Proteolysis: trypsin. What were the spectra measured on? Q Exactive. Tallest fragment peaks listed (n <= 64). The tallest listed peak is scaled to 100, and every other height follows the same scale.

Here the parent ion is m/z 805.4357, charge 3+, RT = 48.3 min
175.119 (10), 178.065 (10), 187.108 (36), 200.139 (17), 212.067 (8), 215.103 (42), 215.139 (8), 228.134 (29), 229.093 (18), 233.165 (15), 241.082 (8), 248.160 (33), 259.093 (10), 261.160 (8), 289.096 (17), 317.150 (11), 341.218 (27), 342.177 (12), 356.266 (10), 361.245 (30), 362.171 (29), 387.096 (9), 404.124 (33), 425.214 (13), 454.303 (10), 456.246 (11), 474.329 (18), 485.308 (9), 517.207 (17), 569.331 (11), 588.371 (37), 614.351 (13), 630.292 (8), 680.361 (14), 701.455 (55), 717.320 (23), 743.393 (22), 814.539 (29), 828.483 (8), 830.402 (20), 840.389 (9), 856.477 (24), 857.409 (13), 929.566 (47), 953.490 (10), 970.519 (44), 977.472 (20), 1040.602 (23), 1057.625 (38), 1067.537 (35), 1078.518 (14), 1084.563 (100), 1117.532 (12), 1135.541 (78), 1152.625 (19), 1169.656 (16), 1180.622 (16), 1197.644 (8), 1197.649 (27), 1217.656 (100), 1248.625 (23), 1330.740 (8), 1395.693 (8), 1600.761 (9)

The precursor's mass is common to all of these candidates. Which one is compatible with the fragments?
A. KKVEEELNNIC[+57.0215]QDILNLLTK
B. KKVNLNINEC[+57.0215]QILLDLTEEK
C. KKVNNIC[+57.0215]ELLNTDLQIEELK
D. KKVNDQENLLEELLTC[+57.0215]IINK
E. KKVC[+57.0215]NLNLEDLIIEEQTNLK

A, sequence KKVEEELNNIC[+57.0215]QDILNLLTK. Matching the b and y ions to the spectrum gives 19 for A, 1 for B, 1 for C, 2 for D and 2 for E.

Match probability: 99%
Peak annotations: 200.139 -> internal-LN-CO, 215.139 -> internal-LT, 228.134 -> internal-LN, 229.093 -> internal-NN, 241.082 -> internal-EE-H2O, 248.160 -> y2+, 259.093 -> internal-EE, 289.096 -> internal-C[+57.0215]Q, 341.218 -> internal-ILN, 342.177 -> internal-LNN, 356.266 -> b3+, 361.245 -> y3+, 404.124 -> internal-C[+57.0215]QD, 454.303 -> internal-ILNL, 456.246 -> internal-DILN, 474.329 -> y4+, 485.308 -> b4+, 517.207 -> internal-IC[+57.0215]QD, 588.371 -> y5+, 614.351 -> b5+, 701.455 -> y6+, 743.393 -> b6+, 814.539 -> y7+, 828.483 -> a7+, 856.477 -> b7+, 929.566 -> y8+, 953.490 -> b8-NH3+, 970.519 -> b8+, 1040.602 -> y9-NH3+, 1057.625 -> y9+, 1067.537 -> b9-NH3+, 1084.563 -> b9+, 1169.656 -> a10+, 1180.622 -> b10-NH3+, 1197.649 -> b10+, 1217.656 -> y10+, 1330.740 -> y11+, 1600.761 -> b13+
Likely interfering peptide: DVFLGTFLYEYSR (2+, m/z 805.40): 175.119 -> y1+, 215.103 -> b2+, 362.171 -> b3+, 425.214 -> y3+, 717.320 -> y5+, 830.402 -> y6+, 977.472 -> y7+, 1078.518 -> y8+, 1135.541 -> y9+, 1248.625 -> y10+, 1395.693 -> y11+